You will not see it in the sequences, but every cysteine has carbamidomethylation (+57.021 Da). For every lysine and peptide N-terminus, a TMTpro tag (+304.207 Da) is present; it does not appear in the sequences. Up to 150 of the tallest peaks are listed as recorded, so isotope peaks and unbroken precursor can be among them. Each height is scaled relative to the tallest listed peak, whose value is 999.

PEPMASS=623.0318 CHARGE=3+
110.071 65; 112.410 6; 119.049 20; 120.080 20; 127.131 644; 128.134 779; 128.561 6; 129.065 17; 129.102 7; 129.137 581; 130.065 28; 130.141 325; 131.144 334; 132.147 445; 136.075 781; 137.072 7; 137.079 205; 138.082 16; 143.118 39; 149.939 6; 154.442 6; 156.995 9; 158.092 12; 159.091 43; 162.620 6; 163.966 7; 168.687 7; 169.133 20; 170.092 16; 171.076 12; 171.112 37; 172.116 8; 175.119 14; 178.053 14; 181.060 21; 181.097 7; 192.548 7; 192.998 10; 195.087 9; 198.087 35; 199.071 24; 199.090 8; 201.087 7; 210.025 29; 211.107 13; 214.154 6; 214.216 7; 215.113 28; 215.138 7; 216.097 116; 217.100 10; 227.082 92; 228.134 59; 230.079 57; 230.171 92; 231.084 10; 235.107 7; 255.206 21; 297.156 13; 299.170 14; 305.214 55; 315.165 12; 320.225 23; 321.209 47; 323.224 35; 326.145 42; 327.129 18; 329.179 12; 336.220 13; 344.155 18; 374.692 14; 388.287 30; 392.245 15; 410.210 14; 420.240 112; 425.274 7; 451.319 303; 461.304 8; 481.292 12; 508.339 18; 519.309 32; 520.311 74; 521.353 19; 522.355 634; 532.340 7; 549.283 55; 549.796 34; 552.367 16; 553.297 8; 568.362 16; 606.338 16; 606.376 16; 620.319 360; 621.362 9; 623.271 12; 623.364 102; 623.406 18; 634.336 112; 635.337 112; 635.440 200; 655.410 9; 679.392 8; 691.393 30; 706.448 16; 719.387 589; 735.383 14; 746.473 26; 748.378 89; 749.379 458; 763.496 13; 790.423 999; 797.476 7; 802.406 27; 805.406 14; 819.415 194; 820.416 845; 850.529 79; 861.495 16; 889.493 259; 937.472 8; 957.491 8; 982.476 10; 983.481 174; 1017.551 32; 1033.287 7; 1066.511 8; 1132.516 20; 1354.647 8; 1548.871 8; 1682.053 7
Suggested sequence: DEAVAVQSQIAK
Probability: 0.99
Mods: only the fixed ones
Formula: C69[13C]14H141N17[15N]4O26
Mass error: +1.5 ppm
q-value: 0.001
Termini: one end was not made by the enzyme
Order taken from the database: none
Interpreted peaks: 790.42 [b5+], 128.13 [reporter ion], 127.13 [reporter ion], 522.36 [y2+], 719.39 [b4+], 129.14 [reporter ion], 132.15 [reporter ion], 620.32 [b3+], 131.14 [reporter ion], 130.14 [reporter ion], 451.32 [y1+], 889.49 [b6+], 635.44 [y3+], 216.10 [int(QS)], 420.24 [b1+], 850.53 [y5+], 228.13 [int(VQ)], 305.21 [tag ion], 549.28 [b2+], 326.15 [int(QSQ-H2O)], 143.12 [int(AV-CO)], 171.11 [int(AV)], 198.09 [int(QS-H2O)], 1017.55 [b7+], 691.39 [a4+], 746.47 [y4-NH3+], 344.16 [int(QSQ)], 861.50 [a6+], 392.25 [a1+], 299.17 [int(AVQ)], 297.16 [int(VQS-H2O)], 763.50 [y4+], 329.18 [int(SQI)], 315.17 [int(VQS)], 217.10 [int(QS) M+1], 199.09 [int(QS-H2O) M+1], 172.12 [int(AV) M+1], 201.09 [int(EA)]

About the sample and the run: Enzyme used for proteolysis: trypsin. The instrument was Orbitrap Exploris 480. These are deconvoluted peaks, so an ion of higher charge, the precursor included, can appear at its 1+ m/z.